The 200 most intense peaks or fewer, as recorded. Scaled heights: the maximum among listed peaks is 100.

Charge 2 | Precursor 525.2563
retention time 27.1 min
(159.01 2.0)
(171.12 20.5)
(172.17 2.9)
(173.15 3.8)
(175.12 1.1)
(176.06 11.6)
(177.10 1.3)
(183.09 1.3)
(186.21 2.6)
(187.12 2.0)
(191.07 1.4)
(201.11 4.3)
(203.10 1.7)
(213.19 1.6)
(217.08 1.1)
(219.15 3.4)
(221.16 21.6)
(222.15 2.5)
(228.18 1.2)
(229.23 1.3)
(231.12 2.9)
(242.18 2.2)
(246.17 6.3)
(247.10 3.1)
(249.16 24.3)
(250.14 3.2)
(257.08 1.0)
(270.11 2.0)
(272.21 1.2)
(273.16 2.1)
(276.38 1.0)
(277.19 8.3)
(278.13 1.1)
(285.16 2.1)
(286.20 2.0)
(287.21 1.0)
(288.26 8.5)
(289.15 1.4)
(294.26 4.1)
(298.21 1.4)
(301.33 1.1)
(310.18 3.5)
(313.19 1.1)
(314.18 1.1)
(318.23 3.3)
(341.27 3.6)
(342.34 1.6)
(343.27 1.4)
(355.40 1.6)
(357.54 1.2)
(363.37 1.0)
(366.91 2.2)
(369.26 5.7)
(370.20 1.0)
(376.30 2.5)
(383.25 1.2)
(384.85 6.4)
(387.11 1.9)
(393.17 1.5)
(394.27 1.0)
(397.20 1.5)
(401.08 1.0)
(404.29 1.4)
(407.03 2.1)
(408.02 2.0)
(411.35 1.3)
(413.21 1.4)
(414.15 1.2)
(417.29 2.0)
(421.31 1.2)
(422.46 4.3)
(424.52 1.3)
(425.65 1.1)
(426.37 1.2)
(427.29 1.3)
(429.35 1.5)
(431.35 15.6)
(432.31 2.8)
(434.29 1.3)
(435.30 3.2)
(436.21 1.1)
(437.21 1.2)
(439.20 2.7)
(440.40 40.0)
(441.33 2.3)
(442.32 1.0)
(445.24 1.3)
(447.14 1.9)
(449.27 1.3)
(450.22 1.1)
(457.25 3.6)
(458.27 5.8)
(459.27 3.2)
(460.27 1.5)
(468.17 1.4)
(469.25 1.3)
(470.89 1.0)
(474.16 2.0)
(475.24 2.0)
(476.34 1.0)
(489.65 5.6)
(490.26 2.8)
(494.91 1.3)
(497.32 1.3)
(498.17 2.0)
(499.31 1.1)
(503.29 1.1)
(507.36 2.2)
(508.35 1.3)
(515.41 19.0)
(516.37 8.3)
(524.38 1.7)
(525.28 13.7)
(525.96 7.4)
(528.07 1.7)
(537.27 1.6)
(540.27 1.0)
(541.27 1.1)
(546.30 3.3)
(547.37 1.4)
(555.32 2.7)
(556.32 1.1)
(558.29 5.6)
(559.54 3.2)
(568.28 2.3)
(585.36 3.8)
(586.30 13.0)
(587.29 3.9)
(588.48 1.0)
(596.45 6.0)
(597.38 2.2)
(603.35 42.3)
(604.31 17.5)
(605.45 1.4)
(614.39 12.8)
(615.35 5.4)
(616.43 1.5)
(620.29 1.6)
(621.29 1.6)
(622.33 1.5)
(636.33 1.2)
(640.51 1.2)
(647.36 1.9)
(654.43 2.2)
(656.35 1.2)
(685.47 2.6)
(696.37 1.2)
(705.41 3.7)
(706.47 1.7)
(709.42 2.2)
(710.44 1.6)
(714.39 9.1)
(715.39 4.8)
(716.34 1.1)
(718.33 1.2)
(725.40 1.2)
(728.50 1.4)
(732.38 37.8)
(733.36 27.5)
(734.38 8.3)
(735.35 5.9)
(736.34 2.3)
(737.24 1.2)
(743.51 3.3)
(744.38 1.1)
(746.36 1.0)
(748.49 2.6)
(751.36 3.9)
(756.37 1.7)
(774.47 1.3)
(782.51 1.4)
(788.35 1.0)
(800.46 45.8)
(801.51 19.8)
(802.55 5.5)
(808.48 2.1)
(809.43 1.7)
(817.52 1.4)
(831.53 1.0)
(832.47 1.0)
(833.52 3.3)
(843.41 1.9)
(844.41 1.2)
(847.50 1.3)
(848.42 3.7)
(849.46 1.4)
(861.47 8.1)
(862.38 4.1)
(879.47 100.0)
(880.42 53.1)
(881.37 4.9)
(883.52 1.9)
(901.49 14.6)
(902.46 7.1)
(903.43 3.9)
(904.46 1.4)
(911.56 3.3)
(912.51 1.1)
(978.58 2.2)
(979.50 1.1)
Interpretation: AVFEGDHFK [0.99]
Modified residues: none | Chemical formula: C49H68N12O14 | Calculated monoisotopic mass: 1048.4978 Da | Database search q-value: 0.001
Annotation: {"171.12": "b2+", "277.19": "y2-NH3+", "294.26": "y2+", "318.23": "b3+", "431.35": "y3+", "432.31": "y3+ iso1", "440.40": "y7++", "546.30": "y4+", "547.37": "y4+ iso1", "585.36": "y5-H2O+", "586.30": "y5-NH3+", "587.29": "y5-NH3+ iso1", "603.35": "y5+", "604.31": "y5+ iso1", "714.39": "y6-H2O+", "732.38": "y6+", "861.47": "y7-H2O+", "879.47": "y7+", "880.42": "y7+ iso1", "978.58": "y8+", "979.50": "y8+ iso1"}

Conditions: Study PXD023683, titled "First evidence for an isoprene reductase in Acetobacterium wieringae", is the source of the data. The digestion used trypsin. How were the spectra acquired? On Orbitrap Fusion Lumos, using HCD. Fragment tolerance: 0.5 m/z.